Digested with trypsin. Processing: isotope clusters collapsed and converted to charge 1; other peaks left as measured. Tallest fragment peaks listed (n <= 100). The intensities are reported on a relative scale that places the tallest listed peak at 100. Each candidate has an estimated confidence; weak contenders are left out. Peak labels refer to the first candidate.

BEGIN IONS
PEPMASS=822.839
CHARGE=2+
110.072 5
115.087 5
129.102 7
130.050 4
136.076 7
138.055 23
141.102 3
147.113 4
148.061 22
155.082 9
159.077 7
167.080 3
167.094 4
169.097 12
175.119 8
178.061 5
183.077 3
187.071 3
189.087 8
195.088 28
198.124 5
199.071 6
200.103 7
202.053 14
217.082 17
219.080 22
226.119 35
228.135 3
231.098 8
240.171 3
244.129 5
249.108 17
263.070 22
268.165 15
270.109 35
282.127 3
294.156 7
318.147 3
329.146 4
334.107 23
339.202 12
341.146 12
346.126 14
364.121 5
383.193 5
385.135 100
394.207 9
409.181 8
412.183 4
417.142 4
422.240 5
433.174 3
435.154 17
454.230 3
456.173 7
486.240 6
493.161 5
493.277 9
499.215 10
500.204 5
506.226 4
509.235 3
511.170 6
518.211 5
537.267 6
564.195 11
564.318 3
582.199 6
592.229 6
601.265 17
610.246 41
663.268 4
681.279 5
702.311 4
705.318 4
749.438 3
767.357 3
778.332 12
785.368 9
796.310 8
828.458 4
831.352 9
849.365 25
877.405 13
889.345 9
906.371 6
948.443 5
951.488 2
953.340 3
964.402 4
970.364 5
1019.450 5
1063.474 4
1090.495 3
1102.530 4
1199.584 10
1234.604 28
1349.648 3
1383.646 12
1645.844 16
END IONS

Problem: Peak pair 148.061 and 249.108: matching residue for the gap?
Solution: Here the gap is 101.047, a match for threonine (T) with its residue mass of 101.048.

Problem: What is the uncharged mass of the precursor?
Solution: Applying (m/z − 1.00728) × 2 yields 1643.663 Da.

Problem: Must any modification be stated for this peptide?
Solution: Yes, it carries oxidation on M13.

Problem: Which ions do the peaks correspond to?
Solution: 148.061 [y1] | 249.108 [y2] | 511.170 [y4] | 681.279 [y6] | 849.365 [y8] | 187.071 [b2] | 341.146 [b4] | 456.173 [b5] | 796.310 [b8] | 964.402 [b10] | 1063.474 [b11] | 130.050 [y1-H2O] | 231.098 [y2-H2O] | 346.126 [y3-H2O] | 493.161 [y4-H2O] | 518.211 [y5-CH4SO] | 564.195 [y5-H2O] | 663.268 [y6-H2O] | 785.368 [y8-CH4SO] | 831.352 [y8-H2O] | 159.077 [a2]

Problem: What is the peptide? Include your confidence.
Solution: DAPGDDPQPAVAM[+15.9949]DTE (secure, 99%)

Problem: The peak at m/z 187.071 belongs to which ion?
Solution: The signal at m/z 187.071 is annotated b2: the first 2 residues (DA), charge 1+.